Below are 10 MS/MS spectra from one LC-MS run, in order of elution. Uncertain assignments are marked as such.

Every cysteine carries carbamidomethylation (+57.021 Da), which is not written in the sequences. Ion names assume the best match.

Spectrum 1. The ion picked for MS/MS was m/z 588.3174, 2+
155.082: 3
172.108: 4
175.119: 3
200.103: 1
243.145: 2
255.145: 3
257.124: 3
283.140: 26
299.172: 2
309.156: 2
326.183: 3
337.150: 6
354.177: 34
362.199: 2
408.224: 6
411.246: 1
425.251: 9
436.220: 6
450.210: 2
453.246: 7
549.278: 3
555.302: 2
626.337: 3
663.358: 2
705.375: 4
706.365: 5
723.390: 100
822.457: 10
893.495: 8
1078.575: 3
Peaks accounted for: 155.082 [b(2)] | 172.108 [int. QA-CO] | 175.119 [y(1)] | 200.103 [int. QA] | 255.145 [a(3)] | 257.124 [int. GQA] | 283.140 [b(3)] | 299.172 [int. QAV] | 326.183 [a(4)] | 337.150 [b(4)-NH3] | 354.177 [b(4)] | 362.199 [y(7)^2] | 411.246 [y(3)] | 425.251 [a(5)] | 436.220 [b(5)-NH3] | 450.210 [int. PAGSH] | 453.246 [b(5)] | 549.278 [int. PAGSHV] | 555.302 [y(5)] | 626.337 [y(6)] | 705.375 [y(7)-H2O] | 706.365 [y(7)-NH3] | 723.390 [y(7)] | 822.457 [y(8)] | 893.495 [y(9)] | 1078.575 [y(11)]
ID: PGQAVPAGSHVR
Est. probability: 99%
Other candidates: none close

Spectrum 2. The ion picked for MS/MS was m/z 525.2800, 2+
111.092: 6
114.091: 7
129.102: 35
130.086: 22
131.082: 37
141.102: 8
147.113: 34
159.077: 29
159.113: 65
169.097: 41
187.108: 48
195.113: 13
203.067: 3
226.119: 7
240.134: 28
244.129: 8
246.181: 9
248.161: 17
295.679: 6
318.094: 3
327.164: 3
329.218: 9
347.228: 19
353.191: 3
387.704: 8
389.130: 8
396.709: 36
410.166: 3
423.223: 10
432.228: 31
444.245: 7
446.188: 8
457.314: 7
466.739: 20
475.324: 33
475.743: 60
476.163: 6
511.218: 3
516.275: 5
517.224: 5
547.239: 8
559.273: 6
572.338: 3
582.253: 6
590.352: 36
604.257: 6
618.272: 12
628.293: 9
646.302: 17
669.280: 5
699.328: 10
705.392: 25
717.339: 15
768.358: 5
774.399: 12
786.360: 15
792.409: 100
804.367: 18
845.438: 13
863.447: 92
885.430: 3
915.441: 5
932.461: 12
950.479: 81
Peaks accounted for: 129.102 [y(1)-H2O] | 130.086 [y(1)-NH3] | 131.082 [int. SA-CO] | 147.113 [y(1)] | 159.077 [int. SA] | 159.113 [a(2)] | 169.097 [b(2)-H2O] | 187.108 [b(2)] | 203.067 [int. SD] | 240.134 [b(3)-H2O] | 244.129 [int. DK] | 246.181 [y(2)] | 295.679 [y(5)^2] | 318.094 [int. SDD] | 327.164 [b(4)-H2O] | 329.218 [y(3)-H2O] | 347.228 [y(3)] | 353.191 [y(6)^2] | 387.704 [y(7)-H2O^2] | 389.130 [int. ASDD] | 396.709 [y(7)^2] | 423.223 [y(8)-H2O^2] | 432.228 [y(8)^2] | 444.245 [int. DKTV] | 446.188 [int. SDDK] | 457.314 [y(4)-H2O] | 466.739 [y(9)-H2O^2] | 475.324 [y(4)] | 475.743 [y(9)^2] | 516.275 [precursor-H2O^2] | 572.338 [y(5)-H2O] | 590.352 [y(5)] | 774.399 [y(7)-H2O] | 786.360 [b(8)-H2O] | 792.409 [y(7)] | 804.367 [b(8)] | 845.438 [y(8)-H2O] | 863.447 [y(8)] | 885.430 [b(9)-H2O] | 932.461 [y(9)-H2O] | 950.479 [y(9)]
ID: VSASDDKTVK
Est. probability: 90%
Other candidates: none close

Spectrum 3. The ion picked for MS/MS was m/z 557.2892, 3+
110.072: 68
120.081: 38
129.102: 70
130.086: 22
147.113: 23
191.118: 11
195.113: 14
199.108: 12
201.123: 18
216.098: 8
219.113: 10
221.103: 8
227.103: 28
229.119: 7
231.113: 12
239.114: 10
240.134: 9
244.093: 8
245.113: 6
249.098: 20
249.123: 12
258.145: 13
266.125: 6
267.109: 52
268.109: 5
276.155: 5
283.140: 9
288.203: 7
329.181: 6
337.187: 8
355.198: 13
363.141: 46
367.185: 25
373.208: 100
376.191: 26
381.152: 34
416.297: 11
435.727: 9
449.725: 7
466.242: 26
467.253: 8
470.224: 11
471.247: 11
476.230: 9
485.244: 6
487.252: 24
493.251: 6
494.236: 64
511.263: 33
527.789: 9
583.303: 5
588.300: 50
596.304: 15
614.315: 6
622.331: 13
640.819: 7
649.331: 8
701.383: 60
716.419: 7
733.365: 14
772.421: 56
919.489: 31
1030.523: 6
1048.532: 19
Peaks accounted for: 110.072 [immonium H] | 120.081 [immonium F] | 129.102 [y(1)-H2O] | 130.086 [y(1)-NH3] | 147.113 [y(1)] | 191.118 [int. FA-CO] | 199.108 [int. PE-CO] | 201.123 [int. N[+0.9840]L-CO] | 216.098 [int. TN] | 219.113 [int. FA] | 227.103 [int. PE] | 229.119 [int. N[+0.9840]L] | 244.093 [int. QN[+0.9840]] | 249.098 [b(2)-NH3] | 258.145 [y(2)-H2O] | 266.125 [b(2)] | 276.155 [y(2)] | 329.181 [int. LTN] | 355.198 [y(3)-H2O] | 363.141 [b(3)-H2O] | 367.185 [b(6)-H2O^2] | 373.208 [y(3)] | 376.191 [b(6)^2] | 381.152 [b(3)] | 449.725 [b(7)^2] | 466.242 [a(4)] | 470.224 [y(4)-NH3] | 476.230 [b(4)-H2O] | 485.244 [b(8)^2] | 487.252 [y(4)] | 494.236 [b(4)] | 583.303 [b(10)-H2O^2] | 588.300 [y(5)] | 622.331 [b(5)] | 640.819 [b(11)-NH3^2] | 649.331 [b(11)^2] | 701.383 [y(6)] | 733.365 [b(6)-H2O] | 772.421 [y(7)] | 919.489 [y(8)] | 1030.523 [y(9)-H2O] | 1048.532 [y(9)]
ID: HQN[+0.9840]LKEFALTNPEK
Est. probability: 55%
Other candidates: HQ[+0.9840]NLKEFALTNPEK - 45%

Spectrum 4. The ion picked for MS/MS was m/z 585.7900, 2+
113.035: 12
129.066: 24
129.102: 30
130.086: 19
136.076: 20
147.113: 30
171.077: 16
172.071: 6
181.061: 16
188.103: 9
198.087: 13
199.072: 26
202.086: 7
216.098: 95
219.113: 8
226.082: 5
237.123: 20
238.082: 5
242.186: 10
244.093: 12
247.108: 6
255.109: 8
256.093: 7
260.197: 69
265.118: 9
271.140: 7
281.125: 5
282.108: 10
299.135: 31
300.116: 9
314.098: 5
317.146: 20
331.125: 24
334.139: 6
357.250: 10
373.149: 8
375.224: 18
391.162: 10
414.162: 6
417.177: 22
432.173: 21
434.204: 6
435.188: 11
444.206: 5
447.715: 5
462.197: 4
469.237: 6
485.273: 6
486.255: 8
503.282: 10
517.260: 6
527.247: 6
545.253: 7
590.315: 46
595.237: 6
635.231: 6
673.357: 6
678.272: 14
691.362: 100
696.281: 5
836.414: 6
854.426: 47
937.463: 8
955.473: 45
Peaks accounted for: 129.102 [y(1)-H2O] | 130.086 [y(1)-NH3] | 136.076 [immonium Y] | 147.113 [y(1)] | 188.103 [a(2)] | 198.087 [b(2)-H2O] | 199.072 [b(2)-NH3] | 216.098 [b(2)] | 237.123 [int. TY-CO] | 242.186 [y(2)-H2O] | 244.093 [int. QD] | 247.108 [int. TY-H2O] | 260.197 [y(2)] | 265.118 [int. TY] | 299.135 [b(3)-H2O] | 300.116 [b(3)-NH3] | 317.146 [b(3)] | 331.125 [int. SQD] | 375.224 [y(3)] | 432.173 [int. TSQD] | 444.206 [int. SQDL] | 462.197 [b(4)-H2O] | 469.237 [y(8)-H2O^2] | 485.273 [y(4)-H2O] | 486.255 [y(4)-NH3] | 503.282 [y(4)] | 590.315 [y(5)] | 673.357 [y(6)-H2O] | 691.362 [y(6)] | 836.414 [y(7)-H2O] | 854.426 [y(7)] | 937.463 [y(8)-H2O] | 955.473 [y(8)]
ID: TNTYTSQDLK
Est. probability: 90%
Other candidates: none close

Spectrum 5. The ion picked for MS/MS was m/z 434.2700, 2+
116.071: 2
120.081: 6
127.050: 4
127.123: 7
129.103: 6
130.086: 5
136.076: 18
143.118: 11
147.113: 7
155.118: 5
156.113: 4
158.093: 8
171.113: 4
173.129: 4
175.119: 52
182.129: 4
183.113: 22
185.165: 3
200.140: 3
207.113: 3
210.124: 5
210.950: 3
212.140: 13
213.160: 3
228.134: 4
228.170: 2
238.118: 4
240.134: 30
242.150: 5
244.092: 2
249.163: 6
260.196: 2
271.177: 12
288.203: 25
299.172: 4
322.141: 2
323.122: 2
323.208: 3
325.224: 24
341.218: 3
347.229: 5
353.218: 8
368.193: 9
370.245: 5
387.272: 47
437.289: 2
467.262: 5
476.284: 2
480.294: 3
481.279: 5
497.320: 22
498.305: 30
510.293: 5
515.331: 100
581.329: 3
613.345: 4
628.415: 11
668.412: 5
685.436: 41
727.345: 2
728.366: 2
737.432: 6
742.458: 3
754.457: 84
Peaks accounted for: 158.093 [y(1)-NH3] | 175.119 [y(1)] | 185.165 [int. VL-CO] | 200.140 [int. QV-CO] | 212.140 [a(2)] | 213.160 [int. VL] | 228.134 [int. QV] | 240.134 [b(2)] | 242.150 [int. LQ] | 271.177 [y(2)-NH3] | 288.203 [y(2)] | 325.224 [a(3)] | 341.218 [int. VLQ] | 353.218 [b(3)] | 370.245 [y(3)-NH3] | 387.272 [y(3)] | 481.279 [b(4)] | 497.320 [y(4)-H2O] | 498.305 [y(4)-NH3] | 515.331 [y(4)] | 628.415 [y(5)]
ID: [+43.0058]-PVLQVLR
Est. probability: 90%
Other candidates: none close

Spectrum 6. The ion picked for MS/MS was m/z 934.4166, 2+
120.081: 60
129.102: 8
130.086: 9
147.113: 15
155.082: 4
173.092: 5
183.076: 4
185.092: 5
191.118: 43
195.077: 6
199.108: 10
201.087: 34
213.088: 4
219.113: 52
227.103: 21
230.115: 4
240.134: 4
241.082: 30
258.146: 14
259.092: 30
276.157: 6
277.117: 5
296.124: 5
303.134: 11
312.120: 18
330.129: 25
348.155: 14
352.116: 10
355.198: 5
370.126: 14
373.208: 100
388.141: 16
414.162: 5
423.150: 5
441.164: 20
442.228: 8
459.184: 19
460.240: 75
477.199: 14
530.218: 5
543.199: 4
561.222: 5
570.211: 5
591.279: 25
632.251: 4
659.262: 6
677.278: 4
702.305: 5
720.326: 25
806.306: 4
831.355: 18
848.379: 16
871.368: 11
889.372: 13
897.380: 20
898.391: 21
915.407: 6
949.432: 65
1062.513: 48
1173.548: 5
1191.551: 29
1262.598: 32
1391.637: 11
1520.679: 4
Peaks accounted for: 120.081 [immonium F] | 129.102 [y(1)-H2O] | 130.086 [y(1)-NH3] | 147.113 [y(1)] | 173.092 [int. AE-CO] | 183.076 [int. AE-H2O] | 185.092 [int. SP] | 191.118 [a(2)] | 199.108 [int. PE-CO] | 201.087 [int. AE] | 219.113 [b(2)] | 227.103 [int. PE] | 230.115 [int. TQ] | 241.082 [int. EE-H2O] | 258.146 [y(2)-H2O] | 259.092 [int. EE] | 276.157 [y(2)] | 312.120 [int. AEE-H2O] | 330.129 [int. AEE] | 348.155 [b(3)] | 355.198 [y(3)-H2O] | 373.208 [y(3)] | 442.228 [y(4)-H2O] | 459.184 [b(4)-H2O] | 460.240 [y(4)] | 477.199 [b(4)] | 591.279 [y(5)] | 659.262 [b(6)-H2O] | 677.278 [b(6)] | 702.305 [y(6)-H2O] | 720.326 [y(6)] | 831.355 [y(7)-NH3] | 848.379 [y(7)] | 949.432 [y(8)] | 1062.513 [y(9)] | 1173.548 [y(10)-H2O] | 1191.551 [y(10)] | 1262.598 [y(11)] | 1391.637 [y(12)] | 1520.679 [y(13)]
ID: FAEEEAELTQEMSPEK
Est. probability: 99%
Other candidates: none close

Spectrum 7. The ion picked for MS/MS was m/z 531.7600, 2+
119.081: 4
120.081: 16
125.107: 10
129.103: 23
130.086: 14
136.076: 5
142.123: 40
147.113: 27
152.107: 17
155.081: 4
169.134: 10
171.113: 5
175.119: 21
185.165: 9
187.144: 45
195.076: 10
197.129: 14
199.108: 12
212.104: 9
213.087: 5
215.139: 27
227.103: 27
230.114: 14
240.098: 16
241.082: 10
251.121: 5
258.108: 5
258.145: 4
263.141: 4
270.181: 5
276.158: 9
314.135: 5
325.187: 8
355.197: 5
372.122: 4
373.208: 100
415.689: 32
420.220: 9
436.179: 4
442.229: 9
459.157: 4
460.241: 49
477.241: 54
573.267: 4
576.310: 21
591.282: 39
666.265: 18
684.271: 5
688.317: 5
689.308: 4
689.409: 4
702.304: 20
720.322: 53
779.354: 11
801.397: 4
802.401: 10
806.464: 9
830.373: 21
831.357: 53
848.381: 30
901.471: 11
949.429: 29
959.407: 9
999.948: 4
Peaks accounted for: 129.103 [y(1)-H2O] | 130.086 [y(1)-NH3] | 147.113 [y(1)] | 187.144 [a(2)] | 197.129 [b(2)-H2O] | 199.108 [int. PE-CO] | 212.104 [int. TQ-H2O] | 215.139 [b(2)] | 227.103 [int. PE] | 230.114 [int. TQ] | 240.098 [int. QE-H2O] | 258.108 [int. QE] | 258.145 [y(2)-H2O] | 276.158 [y(2)] | 314.135 [int. SPE] | 325.187 [b(3)-H2O] | 355.197 [y(3)-H2O] | 373.208 [y(3)] | 415.689 [y(7)-H2O^2] | 442.229 [y(4)-H2O] | 460.241 [y(4)] | 573.267 [y(5)-H2O] | 591.282 [y(5)] | 720.322 [y(6)] | 830.373 [y(7)-H2O] | 831.357 [y(7)-NH3] | 848.381 [y(7)] | 949.429 [y(8)]
ID: LTQEMSPEK
Est. probability: 99%
Other candidates: none close

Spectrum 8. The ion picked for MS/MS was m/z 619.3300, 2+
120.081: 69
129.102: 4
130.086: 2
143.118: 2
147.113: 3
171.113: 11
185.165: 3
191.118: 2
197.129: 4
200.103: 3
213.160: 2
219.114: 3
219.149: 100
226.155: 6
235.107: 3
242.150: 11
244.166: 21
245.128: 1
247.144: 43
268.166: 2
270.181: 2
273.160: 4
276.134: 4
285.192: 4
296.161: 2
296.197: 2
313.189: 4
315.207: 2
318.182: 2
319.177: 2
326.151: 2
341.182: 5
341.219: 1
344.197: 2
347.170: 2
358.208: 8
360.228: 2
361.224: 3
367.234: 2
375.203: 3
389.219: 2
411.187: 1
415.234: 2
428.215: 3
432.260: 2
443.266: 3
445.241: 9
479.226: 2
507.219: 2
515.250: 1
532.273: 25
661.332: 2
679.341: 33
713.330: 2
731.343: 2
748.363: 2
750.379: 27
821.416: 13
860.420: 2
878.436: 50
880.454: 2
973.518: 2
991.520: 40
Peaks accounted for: 120.081 [immonium F] | 129.102 [y(1)-H2O] | 130.086 [y(1)-NH3] | 143.118 [int. LG-CO] | 147.113 [y(1)] | 171.113 [int. LG] | 185.165 [int. VL-CO] | 191.118 [int. AF-CO] | 200.103 [int. GAA] | 213.160 [int. VL] | 219.114 [int. AF] | 219.149 [a(2)] | 226.155 [y(2)-H2O] | 235.107 [int. FS] | 242.150 [int. LGA] | 244.166 [y(2)] | 247.144 [b(2)] | 270.181 [int. VLG] | 313.189 [int. LGAA] | 341.182 [y(3)-NH3] | 341.219 [int. VLGA] | 347.170 [int. GAAF] | 358.208 [y(3)] | 360.228 [b(3)] | 428.215 [y(4)-NH3] | 445.241 [y(4)] | 515.250 [y(5)-NH3] | 532.273 [y(5)] | 661.332 [y(6)-H2O] | 679.341 [y(6)] | 750.379 [y(7)] | 821.416 [y(8)] | 860.420 [y(9)-H2O] | 878.436 [y(9)] | 880.454 [b(9)] | 973.518 [y(10)-H2O] | 991.520 [y(10)]
ID: FVLGAAFSSNPK
Est. probability: 99%
Other candidates: none close

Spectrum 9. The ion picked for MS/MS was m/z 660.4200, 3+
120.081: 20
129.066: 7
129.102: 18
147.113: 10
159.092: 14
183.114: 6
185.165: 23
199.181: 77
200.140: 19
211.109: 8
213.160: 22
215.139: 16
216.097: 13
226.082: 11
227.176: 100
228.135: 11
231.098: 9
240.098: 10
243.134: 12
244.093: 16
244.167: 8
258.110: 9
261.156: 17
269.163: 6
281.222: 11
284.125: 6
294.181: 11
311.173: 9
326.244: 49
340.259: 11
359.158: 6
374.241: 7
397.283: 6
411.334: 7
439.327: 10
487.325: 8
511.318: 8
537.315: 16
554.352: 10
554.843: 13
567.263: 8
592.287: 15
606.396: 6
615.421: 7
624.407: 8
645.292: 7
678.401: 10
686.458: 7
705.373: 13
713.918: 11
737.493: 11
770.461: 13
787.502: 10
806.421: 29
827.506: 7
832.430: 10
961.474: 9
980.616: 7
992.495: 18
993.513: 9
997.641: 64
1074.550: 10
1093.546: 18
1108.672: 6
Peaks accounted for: 199.181 [a(2)] | 213.160 [y(2)-H2O] | 227.176 [b(2)] | 326.244 [b(3)] | 397.283 [int. VILA] | 411.334 [a(4)] | 439.327 [b(4)] | 827.506 [y(15)^2]
ID: LLVILATEQ[+0.9840]PLTAKKKVL
Est. probability: 60%
Other candidates: other - 40%

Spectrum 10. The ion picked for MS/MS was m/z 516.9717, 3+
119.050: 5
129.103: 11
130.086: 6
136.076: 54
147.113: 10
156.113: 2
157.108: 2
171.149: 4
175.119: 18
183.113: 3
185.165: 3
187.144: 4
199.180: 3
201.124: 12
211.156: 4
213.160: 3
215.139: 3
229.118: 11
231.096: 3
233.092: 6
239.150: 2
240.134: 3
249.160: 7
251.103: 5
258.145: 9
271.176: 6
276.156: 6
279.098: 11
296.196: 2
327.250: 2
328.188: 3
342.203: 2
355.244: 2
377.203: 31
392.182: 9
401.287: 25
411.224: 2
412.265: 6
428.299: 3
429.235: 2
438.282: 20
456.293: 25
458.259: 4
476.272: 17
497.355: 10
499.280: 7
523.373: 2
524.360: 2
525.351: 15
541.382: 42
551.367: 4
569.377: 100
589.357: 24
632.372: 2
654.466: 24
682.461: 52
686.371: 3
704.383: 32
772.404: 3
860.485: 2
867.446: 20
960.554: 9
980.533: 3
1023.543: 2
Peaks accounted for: 129.103 [y(1)-H2O] | 130.086 [y(1)-NH3] | 136.076 [immonium Y] | 147.113 [y(1)] | 183.113 [int. VT-H2O] | 185.165 [int. LV-CO] | 187.144 [int. TL-CO] | 201.124 [int. VT] | 213.160 [int. LV] | 215.139 [int. TL] | 229.118 [int. DL] | 231.096 [int. TE] | 239.150 [b(2)-NH3] | 251.103 [int. YD-CO] | 258.145 [y(2)-H2O] | 276.156 [y(2)] | 279.098 [int. YD] | 327.250 [a(3)] | 328.188 [int. DLV] | 355.244 [b(3)] | 377.203 [y(3)] | 392.182 [int. LYD] | 428.299 [a(4)] | 429.235 [int. DLVT] | 438.282 [b(4)-H2O] | 456.293 [b(4)] | 458.259 [y(4)-H2O] | 476.272 [y(4)] | 541.382 [a(5)] | 551.367 [b(5)-H2O] | 569.377 [b(5)] | 589.357 [y(5)] | 654.466 [a(6)] | 682.461 [b(6)] | 686.371 [y(6)-H2O] | 704.383 [y(6)] | 867.446 [y(7)] | 960.554 [b(8)] | 980.533 [y(8)]
ID: RVVTLLYDLVTEK
Est. probability: 99%
Other candidates: none close

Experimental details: Sample from Homo sapiens. The method of fragmentation was HCD.